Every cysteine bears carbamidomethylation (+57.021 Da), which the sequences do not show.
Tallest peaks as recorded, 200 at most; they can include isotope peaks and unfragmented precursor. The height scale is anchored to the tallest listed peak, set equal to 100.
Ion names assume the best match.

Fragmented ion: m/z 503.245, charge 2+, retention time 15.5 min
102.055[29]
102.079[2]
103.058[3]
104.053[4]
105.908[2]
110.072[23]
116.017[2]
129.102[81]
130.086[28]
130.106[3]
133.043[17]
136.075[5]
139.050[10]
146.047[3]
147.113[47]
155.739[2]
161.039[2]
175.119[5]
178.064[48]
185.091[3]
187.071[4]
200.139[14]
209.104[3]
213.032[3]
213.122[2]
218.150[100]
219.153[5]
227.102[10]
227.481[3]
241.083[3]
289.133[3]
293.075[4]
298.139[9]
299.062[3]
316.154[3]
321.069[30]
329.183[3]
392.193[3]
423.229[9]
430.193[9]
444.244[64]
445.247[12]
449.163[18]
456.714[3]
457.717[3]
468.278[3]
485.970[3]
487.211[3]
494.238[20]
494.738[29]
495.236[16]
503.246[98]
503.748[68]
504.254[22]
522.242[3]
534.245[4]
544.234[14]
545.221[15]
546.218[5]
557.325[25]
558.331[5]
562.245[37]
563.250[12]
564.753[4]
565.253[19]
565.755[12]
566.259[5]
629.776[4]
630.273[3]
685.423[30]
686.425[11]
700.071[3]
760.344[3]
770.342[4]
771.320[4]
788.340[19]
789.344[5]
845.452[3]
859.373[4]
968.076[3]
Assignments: 147.113 (y1 +K); 218.150 (y2 +A); 444.244 (y4 +PE); 557.325 (y5 +L); 685.423 (y6 +K); 845.452 (y7 +C); 423.229 (y7²⁺); 321.069 (b2 +CC); 449.163 (b3 +K); 562.245 (b4 +L); 788.340 (b6 +PE); 859.373 (b7 +A); 430.193 (b7²⁺); 129.102 (y1-H2O); 130.086 (y1-NH3); 200.139 (y2-H2O); 329.183 (y3-H2O); 544.234 (b4-H2O); 545.221 (b4-NH3); 771.320 (b6-NH3); 133.043 (a1); 293.075 (a2); 760.344 (a6); 494.238 (prec-H2O²⁺); 494.738 (prec-NH3²⁺); 503.246 (prec²⁺); 227.102 (int PE); 289.133 (int CK); 298.139 (int PEA); 468.278 (int KLPE); 102.055 (imm E); 103.058 (imm E 13C); 130.106 (y1-H2O 13C); 219.153 (y2 13C); 445.247 (y4 13C); 495.236 (prec-NH3²⁺ 13C); 503.748 (prec²⁺ 13C); 504.254 (prec²⁺ 13C2); 558.331 (y5 13C); 563.250 (b4 13C); 686.425 (y6 13C); 789.344 (b6 13C)
Possible peptides:
1) CCKLPEAK, probability 0.99
Elemental formula: C41H72N12O13S2
Bond coverage: 6 of 7
Residues whose order the peaks leave open: P5-E6

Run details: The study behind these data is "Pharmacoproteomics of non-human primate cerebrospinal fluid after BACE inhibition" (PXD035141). The sample material stems from Macaca mulatta. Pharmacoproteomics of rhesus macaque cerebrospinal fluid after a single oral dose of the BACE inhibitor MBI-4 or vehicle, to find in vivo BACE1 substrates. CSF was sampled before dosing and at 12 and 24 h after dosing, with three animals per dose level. Experimental condition: material: cerebrospinal fluid. The protein sample was treated with trypsin for digestion. Mass spectrometer Q Exactive, fragmentation HCD.